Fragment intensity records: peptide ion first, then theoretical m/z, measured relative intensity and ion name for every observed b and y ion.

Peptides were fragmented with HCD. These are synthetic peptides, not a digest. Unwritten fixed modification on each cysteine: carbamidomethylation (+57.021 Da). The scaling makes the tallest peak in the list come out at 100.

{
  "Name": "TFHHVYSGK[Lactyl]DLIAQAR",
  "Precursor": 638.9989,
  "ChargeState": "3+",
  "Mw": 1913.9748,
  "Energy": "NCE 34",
  "data": [[175.119, 27, "y1"], [246.156, 8, "y2"], [249.123, 9, "b2"], [336.214, 2, "y6^2"], [374.215, 16, "y3"], [386.182, 17, "b3"], [445.252, 100, "y4"], [523.241, 22, "b4"], [558.336, 88, "y5"], [565.275, 10, "b9^2"], [622.310, 35, "b5"], [622.788, 39, "b10^2"], [671.420, 33, "y6"], [679.330, 4, "b11^2"], [785.373, 15, "b6"], [786.447, 72, "y7"], [872.405, 5, "b7"], [986.563, 4, "y8"], [1043.584, 8, "y9"], [1129.542, 4, "b9"], [1130.616, 3, "y10"], [1244.569, 26, "b10"], [1357.654, 5, "b11"]]
}

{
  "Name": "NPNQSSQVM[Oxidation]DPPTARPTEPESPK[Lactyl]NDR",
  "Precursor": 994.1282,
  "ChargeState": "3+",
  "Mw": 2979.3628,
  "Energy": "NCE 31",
  "data": [[175.119, 10, "y1"], [212.103, 8, "b2"], [290.146, 1, "y2"], [326.146, 4, "b3"], [454.204, 4, "b4"], [507.746, 1, "y8^2"], [541.237, 2, "b5"], [749.368, 2, "y12^2"], [788.390, 2, "y6"], [820.378, 1, "b15^2"], [855.396, 1, "b8"], [883.937, 4, "y15^2"], [932.463, 100, "y16^2"], [989.977, 2, "y17^2"], [1014.485, 4, "y8"], [1032.476, 1, "b19^2"], [1063.495, 5, "y18^2"], [1113.029, 7, "y19^2"], [1117.458, 4, "b10"], [1143.528, 1, "y9"], [1220.574, 3, "y21^2"], [1264.090, 6, "y22^2"], [1328.119, 3, "y23^2"], [1341.628, 4, "y11"], [1385.141, 3, "y24^2"], [1483.648, 1, "b14"], [1639.749, 1, "b15"]]
}

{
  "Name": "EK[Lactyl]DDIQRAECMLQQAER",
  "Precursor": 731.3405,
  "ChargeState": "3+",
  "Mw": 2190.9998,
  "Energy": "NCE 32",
  "data": [[175.119, 100, "y1"], [304.162, 5, "y2"], [330.166, 28, "b2"], [372.704, 6, "y6^2"], [375.199, 37, "y3"], [479.235, 5, "b7^2"], [503.257, 47, "y4"], [514.754, 6, "b8^2"], [560.220, 7, "b4"], [618.279, 1, "y10^2"], [631.316, 78, "y5"], [673.304, 4, "b5"], [744.400, 74, "y6"], [760.359, 98, "y12^2"], [801.362, 14, "b6"], [875.440, 60, "y7"], [1028.501, 3, "b8"]]
}

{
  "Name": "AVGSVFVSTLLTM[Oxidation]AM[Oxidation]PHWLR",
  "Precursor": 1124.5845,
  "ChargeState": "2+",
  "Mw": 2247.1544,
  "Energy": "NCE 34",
  "data": [[171.113, 13, "b2"], [175.119, 100, "y1"], [228.134, 22, "b3"], [315.166, 79, "b4"], [414.235, 37, "b5"], [926.466, 11, "y7"], [1540.775, 5, "b15"], [1687.866, 5, "y14"]]
}

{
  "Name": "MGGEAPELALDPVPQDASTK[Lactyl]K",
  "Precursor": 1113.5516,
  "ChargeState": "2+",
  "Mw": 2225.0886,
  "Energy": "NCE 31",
  "data": [[147.113, 5, "y1"], [189.069, 2, "b2"], [246.091, 2, "b3"], [347.229, 6, "y2"], [375.133, 12, "b4"], [446.170, 16, "b5"], [448.277, 7, "y3"], [535.309, 10, "y4"], [543.223, 3, "b6"], [571.806, 2, "y10^2"], [606.346, 13, "y5"], [629.320, 1, "y11^2"], [672.266, 12, "b7"], [721.373, 6, "y6"], [721.380, 6, "y13^2"], [777.922, 1, "y14^2"], [785.350, 22, "b8"], [842.444, 1, "y15^2"], [849.431, 3, "y7"], [856.387, 23, "b9"], [890.970, 17, "y16^2"], [926.489, 3, "y17^2"], [946.484, 100, "y8"], [969.471, 12, "b10"], [1019.521, 2, "y19^2"], [1040.499, 1, "b20^2"], [1045.552, 3, "y9"], [1084.498, 17, "b11"], [1142.605, 94, "y10"], [1181.551, 1, "b12"], [1257.632, 41, "y11"], [1280.619, 6, "b13"], [1370.716, 19, "y12"], [1441.753, 17, "y13"], [1505.730, 1, "b15"], [1554.837, 4, "y14"], [1683.880, 1, "y15"], [1691.795, 1, "b17"], [1780.933, 12, "y16"], [1851.970, 1, "y17"]]
}

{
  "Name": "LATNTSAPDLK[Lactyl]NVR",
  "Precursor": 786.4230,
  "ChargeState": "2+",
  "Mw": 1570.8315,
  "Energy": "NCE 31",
  "data": [[175.119, 12, "y1"], [185.128, 29, "b2"], [274.187, 2, "y2"], [286.176, 8, "b3"], [388.230, 6, "y3"], [400.219, 3, "b4"], [457.259, 14, "y7^2"], [492.777, 3, "y8^2"], [501.267, 5, "b5"], [536.293, 1, "y9^2"], [586.817, 1, "y10^2"], [588.346, 9, "y4"], [659.336, 2, "b7"], [694.362, 1, "y12^2"], [701.430, 25, "y5"], [816.457, 3, "y6"], [913.510, 100, "y7"], [984.547, 31, "y8"], [1071.579, 40, "y9"], [1172.627, 17, "y10"], [1286.670, 8, "y11"], [1387.718, 4, "y12"], [1397.727, 1, "b13"], [1458.755, 1, "y13"]]
}

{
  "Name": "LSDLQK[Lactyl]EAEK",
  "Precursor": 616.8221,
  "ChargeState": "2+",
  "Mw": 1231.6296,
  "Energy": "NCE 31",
  "data": [[147.113, 95, "y1"], [201.123, 96, "b2"], [276.155, 28, "y2"], [316.150, 100, "b3"], [347.193, 34, "y3"], [402.709, 4, "y6^2"], [429.234, 11, "b4"], [459.251, 14, "y7^2"], [476.235, 43, "y4"], [560.280, 3, "y9^2"], [676.351, 87, "y5"], [804.410, 80, "y6"], [886.452, 1, "b7"], [917.494, 42, "y7"], [957.489, 2, "b8"], [1032.521, 89, "y8"], [1086.531, 2, "b9"], [1119.553, 86, "y9"]]
}

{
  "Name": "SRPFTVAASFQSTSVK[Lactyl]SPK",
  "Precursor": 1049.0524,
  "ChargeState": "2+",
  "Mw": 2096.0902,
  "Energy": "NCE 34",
  "data": [[147.113, 25, "y1"], [244.140, 13, "b2"], [244.166, 100, "y2"], [331.198, 58, "y3"], [531.314, 44, "y4"], [640.325, 13, "b12^2"], [688.378, 19, "b6"], [717.414, 12, "y6"], [830.452, 26, "b8"], [917.484, 19, "b9"], [1064.552, 21, "b10"], [1192.611, 22, "b11"], [1267.653, 17, "y11"], [1380.691, 15, "b13"], [1409.727, 20, "y13"], [1566.791, 40, "b15"], [1766.907, 32, "b16"], [1853.939, 29, "b17"], [1853.964, 29, "y17"]]
}

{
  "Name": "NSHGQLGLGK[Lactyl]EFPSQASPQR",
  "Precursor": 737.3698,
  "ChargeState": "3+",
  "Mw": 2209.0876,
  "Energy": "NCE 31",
  "data": [[175.119, 21, "y1"], [202.082, 3, "b2"], [244.135, 3, "y4^2"], [396.163, 1, "b4"], [400.230, 3, "y3"], [435.725, 6, "y8^2"], [487.262, 7, "y4"], [509.259, 1, "y9^2"], [558.299, 10, "y5"], [597.299, 6, "b11^2"], [637.305, 3, "b6"], [673.839, 2, "y11^2"], [686.358, 1, "y6"], [694.327, 6, "b7"], [773.390, 2, "y7"], [787.402, 6, "y14^2"], [807.411, 4, "b8"], [864.432, 5, "b9"], [870.443, 25, "y8"], [1017.511, 4, "y9"], [1018.495, 100, "b19^2"], [1064.548, 3, "b10"], [1146.554, 4, "y10"], [1193.591, 4, "b11"], [1340.659, 5, "b12"], [1403.691, 1, "y12"], [1524.744, 1, "b14"]]
}

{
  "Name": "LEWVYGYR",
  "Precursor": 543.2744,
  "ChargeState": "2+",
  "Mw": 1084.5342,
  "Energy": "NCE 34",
  "data": [[175.119, 15, "y1"], [243.134, 23, "b2"], [338.182, 3, "y2"], [395.204, 19, "y3"], [429.213, 7, "b3"], [528.282, 1, "b4"], [558.267, 73, "y4"], [657.336, 50, "y5"], [843.415, 100, "y6"], [972.457, 20, "y7"]]
}

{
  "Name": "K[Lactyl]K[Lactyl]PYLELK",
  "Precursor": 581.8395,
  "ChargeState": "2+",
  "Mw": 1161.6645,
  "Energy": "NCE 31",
  "data": [[147.113, 32, "y1"], [260.197, 20, "y2"], [381.723, 1, "y6^2"], [389.239, 8, "y3"], [401.239, 33, "b2"], [452.245, 4, "b6^2"], [481.781, 4, "y7^2"], [502.324, 10, "y4"], [665.387, 7, "y5"], [762.440, 100, "y6"], [774.440, 3, "b5"], [903.482, 2, "b6"], [962.556, 8, "y7"], [1016.566, 3, "b7"]]
}

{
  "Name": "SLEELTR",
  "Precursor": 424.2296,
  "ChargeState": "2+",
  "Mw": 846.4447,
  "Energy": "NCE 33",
  "data": [[175.119, 31, "y1"], [201.123, 24, "b2"], [276.167, 14, "y2"], [330.166, 1, "b3"], [389.251, 22, "y3"], [518.293, 38, "y4"], [647.336, 100, "y5"], [760.420, 3, "y6"]]
}

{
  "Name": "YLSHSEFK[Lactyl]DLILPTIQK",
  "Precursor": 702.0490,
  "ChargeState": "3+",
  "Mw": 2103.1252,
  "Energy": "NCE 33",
  "data": [[147.113, 7, "y1"], [275.171, 16, "y2"], [277.155, 5, "b2"], [293.682, 11, "y5^2"], [350.224, 2, "y6^2"], [388.255, 14, "y3"], [489.303, 7, "y4"], [501.246, 5, "b4"], [532.756, 6, "b8^2"], [586.356, 100, "y5"], [588.278, 8, "b5"], [590.269, 26, "b9^2"], [646.812, 4, "b10^2"], [699.440, 53, "y6"], [717.320, 14, "b6"], [812.524, 30, "y7"], [864.389, 25, "b7"], [925.608, 7, "y8"], [1040.635, 9, "y9"], [1064.505, 12, "b8"], [1179.532, 66, "b9"], [1292.616, 28, "b10"], [1405.700, 8, "b11"]]
}

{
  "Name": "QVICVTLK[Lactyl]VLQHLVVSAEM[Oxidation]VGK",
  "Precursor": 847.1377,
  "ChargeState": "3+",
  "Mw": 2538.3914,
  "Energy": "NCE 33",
  "data": [[147.113, 51, "y1"], [204.134, 9, "y2"], [228.134, 20, "b2"], [290.144, 11, "y5^2"], [369.179, 26, "y7^2"], [468.247, 23, "y9^2"], [579.281, 100, "y5"], [650.318, 50, "y6"], [935.487, 39, "y9"], [1048.571, 25, "y10"]]
}